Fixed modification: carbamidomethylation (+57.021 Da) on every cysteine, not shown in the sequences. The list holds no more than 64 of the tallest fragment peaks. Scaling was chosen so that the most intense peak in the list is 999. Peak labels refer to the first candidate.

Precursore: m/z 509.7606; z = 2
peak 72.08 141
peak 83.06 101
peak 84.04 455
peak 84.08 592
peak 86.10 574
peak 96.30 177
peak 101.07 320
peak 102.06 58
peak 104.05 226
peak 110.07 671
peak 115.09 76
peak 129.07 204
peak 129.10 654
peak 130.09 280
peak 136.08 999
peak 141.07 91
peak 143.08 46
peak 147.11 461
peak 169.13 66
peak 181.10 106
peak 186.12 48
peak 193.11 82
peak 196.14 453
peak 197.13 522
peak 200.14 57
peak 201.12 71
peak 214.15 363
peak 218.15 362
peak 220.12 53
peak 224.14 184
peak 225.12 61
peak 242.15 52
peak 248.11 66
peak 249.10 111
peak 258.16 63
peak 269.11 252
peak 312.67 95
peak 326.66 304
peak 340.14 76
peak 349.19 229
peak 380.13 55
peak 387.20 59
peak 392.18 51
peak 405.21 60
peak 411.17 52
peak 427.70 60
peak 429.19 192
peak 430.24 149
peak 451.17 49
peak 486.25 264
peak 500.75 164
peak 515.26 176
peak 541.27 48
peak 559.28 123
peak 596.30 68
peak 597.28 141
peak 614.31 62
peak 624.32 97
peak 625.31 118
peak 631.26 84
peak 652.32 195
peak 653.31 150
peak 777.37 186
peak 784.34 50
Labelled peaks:
y1 147.11
y2 218.15
y3 349.19
y4 486.25
y5 614.31
y6 777.37
b2 242.15
b3 405.21
y1-H2O 129.10
y1-NH3 130.09
y2-H2O 200.14
y2-NH3 201.12
y5-NH3 597.28
b2-H2O 224.14
b2-NH3 225.12
b3-H2O 387.20
b4-H2O 515.26
b5-H2O 652.32
b5-NH3 653.31
b5-H2O²⁺ 326.66
b6-H2O²⁺ 392.18
b7-H2O²⁺ 427.70
a1 101.07
a2 214.15
precursor-H2O²⁺ 500.75
int(HM) 269.11
int(HMA) 340.14
int(YQH) 429.19
imm(Q-NH3) 84.04
imm(K-NH3) 84.08
imm(L/I) 86.10
imm(M) 104.05
imm(H) 110.07
imm(Y) 136.08
First choice: QLYQHMAK - 99%
Modifications: none; Elemental formula: C45H71N13O12S; Precursor error: +0.1 ppm; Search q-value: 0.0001; Protein: Z-ring associated protein G (zapG, P0ADW5); Location: 72-79; Species: Escherichia coli; Stretches of unproven order: Q1-L2

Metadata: The sample comes from Escherichia coli. The protease used was trypsin. Setup: Q Exactive, HCD.